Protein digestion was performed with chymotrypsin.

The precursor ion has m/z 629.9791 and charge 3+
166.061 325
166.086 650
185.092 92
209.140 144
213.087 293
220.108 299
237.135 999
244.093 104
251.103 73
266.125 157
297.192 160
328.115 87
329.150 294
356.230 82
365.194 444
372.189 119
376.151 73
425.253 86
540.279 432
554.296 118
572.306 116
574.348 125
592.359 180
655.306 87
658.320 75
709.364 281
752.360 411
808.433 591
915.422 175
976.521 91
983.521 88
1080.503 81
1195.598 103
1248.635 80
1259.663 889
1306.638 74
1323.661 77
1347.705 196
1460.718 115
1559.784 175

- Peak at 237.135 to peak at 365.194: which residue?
  Between the peaks lies a gap of 128.059, matching glutamine (Q), for which the residue mass is 128.059.

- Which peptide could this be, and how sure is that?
  VHQKVTDPAKQDPDYF (confidence 99%)

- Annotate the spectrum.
  166.086	y1
329.150	y2
1080.503	y9
237.135	b2
365.194	b3
592.359	b5
808.433	b7
976.521	b9
1347.705	b12
1559.784	b14
574.348	b5-H2O
209.140	a2
185.092	int DP-CO
213.087	int DP
244.093	int QD
266.125	int HQ
297.192	int PAK
328.115	int DPD
356.230	int QKV
372.189	int KQD
376.151	int PDY
425.253	int PAKQ
540.279	int PAKQD